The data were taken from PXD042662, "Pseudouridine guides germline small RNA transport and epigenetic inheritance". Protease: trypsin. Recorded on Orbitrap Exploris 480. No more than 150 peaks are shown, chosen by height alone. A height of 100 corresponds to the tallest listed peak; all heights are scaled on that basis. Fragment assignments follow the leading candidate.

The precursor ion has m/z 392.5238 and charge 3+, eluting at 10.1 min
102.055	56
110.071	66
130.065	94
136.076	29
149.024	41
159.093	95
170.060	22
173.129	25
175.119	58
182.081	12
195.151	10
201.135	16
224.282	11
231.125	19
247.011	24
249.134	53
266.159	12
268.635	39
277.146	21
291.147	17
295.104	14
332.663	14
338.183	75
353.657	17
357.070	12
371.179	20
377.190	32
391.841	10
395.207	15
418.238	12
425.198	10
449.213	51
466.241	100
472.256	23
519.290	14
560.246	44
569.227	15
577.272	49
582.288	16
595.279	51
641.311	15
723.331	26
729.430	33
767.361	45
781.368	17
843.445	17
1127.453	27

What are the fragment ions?
Imm-E (102.055), Imm-H (110.071), Imm-Y (136.076), Imm-W (159.093), y1 (175.119), b2-NH3 (249.134), b2 (266.159), b4++ (291.147), y2 (338.183), b3-H2O (377.190), b3 (395.207), y3-NH3 (449.213), y3 (466.241), y4-H2O (577.272), y4 (595.279), y5 (781.368)

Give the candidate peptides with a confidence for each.
KHEWEQYR 99%

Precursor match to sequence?
The computed m/z is 392.5246; the error is therefore -2.0 ppm.

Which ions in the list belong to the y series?
y1, y2, y3, y4 and y5.